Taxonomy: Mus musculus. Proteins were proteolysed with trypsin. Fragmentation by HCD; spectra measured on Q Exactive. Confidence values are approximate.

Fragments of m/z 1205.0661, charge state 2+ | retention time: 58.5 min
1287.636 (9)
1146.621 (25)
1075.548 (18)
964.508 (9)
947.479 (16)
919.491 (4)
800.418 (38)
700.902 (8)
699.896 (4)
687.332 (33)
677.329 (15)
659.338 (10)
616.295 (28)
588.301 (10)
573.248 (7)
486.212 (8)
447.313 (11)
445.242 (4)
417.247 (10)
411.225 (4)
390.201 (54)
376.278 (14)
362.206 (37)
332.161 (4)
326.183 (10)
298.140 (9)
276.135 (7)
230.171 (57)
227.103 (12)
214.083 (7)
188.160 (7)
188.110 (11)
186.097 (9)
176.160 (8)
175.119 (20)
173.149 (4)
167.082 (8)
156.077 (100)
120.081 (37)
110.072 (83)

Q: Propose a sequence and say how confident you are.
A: [TMT6plex]-C[Carbamidomethyl]PEALFQPSFLGMESC[Carbamidomethyl]GIH
Probability: 99%

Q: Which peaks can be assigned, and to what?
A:
110.072 imm. H
120.081 imm. F
156.077 y1+
227.103 int PE
230.171 intact tag
276.135 int FQ
298.140 int PEA
326.183 y3+
332.161 int PSF
362.206 a1+
390.201 b1+
411.225 int PEAL
445.242 int PSFL
486.212 y4+
573.248 y5+
588.301 a3+
616.295 b3+
659.338 a4+
687.332 b4+
800.418 b5+
919.491 a6+
947.479 b6+
1075.548 b7+

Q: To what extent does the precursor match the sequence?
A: Calculation gives m/z 1205.0656, hence an error of +0.4 ppm.